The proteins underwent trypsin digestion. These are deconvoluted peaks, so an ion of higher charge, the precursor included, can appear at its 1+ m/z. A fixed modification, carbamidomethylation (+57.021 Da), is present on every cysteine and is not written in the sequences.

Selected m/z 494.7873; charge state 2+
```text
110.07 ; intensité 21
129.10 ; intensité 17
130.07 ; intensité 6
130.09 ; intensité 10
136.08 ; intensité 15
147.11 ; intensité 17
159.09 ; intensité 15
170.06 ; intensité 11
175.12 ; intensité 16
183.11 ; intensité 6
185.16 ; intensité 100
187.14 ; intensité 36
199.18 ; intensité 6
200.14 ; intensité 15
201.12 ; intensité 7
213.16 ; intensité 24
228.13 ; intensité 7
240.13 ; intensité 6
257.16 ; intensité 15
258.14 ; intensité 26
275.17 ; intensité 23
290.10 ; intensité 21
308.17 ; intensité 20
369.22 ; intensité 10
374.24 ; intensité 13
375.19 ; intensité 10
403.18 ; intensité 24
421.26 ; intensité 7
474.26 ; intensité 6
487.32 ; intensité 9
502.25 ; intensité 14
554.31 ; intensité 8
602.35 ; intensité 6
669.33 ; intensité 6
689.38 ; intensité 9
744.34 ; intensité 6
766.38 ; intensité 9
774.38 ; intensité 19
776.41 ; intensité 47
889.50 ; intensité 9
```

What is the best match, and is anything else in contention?
#1 VLSSDLVQK (very high, 99%)

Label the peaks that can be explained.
{"y1-H2O+": 129.10, "y1-NH3+": 130.09, "y1+": 147.11, "int(LS-H2O)": 183.11, "a2+": 185.16, "int(VQ-CO)": 200.14, "int(LS)": 201.12, "b2+": 213.16, "int(VQ)": 228.13, "y2-H2O+": 257.16, "y2-NH3+": 258.14, "y2+": 275.17, "int(SSD)": 290.10, "y3+": 374.24, "int(LSSD)": 403.18, "a5+": 474.26, "y4+": 487.32, "b5+": 502.25, "y5+": 602.35, "y6+": 689.38, "y7+": 776.41, "y8+": 889.50}

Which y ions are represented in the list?
y1, y2, y3, y4, y5, y6, y7 and y8.

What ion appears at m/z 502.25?
m/z 502.25 is due to b5+, that is, the first 5 residues (VLSSD), charge 1+.

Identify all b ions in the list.
b2 and b5.